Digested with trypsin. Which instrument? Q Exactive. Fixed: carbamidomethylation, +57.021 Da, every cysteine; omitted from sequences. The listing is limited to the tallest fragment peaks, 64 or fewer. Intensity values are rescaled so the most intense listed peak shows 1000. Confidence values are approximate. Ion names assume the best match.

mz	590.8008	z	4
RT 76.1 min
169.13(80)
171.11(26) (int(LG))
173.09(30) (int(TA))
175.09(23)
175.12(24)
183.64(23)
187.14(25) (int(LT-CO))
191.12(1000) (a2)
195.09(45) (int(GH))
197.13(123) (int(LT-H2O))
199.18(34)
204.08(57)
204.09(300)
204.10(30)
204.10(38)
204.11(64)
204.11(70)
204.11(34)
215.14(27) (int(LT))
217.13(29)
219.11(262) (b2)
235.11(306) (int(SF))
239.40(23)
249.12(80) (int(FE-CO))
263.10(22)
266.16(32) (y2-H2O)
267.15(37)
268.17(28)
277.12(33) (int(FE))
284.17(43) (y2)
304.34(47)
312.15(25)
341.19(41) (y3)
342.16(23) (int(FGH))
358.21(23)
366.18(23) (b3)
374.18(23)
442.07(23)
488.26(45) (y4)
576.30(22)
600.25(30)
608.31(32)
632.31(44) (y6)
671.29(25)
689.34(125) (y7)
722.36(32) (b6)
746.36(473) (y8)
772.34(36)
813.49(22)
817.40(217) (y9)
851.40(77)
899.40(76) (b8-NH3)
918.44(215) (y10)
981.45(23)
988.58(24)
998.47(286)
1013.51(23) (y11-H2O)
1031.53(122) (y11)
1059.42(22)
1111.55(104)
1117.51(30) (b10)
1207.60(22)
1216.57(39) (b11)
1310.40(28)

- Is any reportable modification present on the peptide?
  No reportable modification.

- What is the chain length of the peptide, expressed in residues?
  A total of 23 residues.

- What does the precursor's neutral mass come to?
  Mass (neutral) 2359.174 Da, computed as (m/z − 1.00728) × 4.

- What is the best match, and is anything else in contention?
  AFFENLGHSNVILTAGGGSFGHK
Certainty: 0.99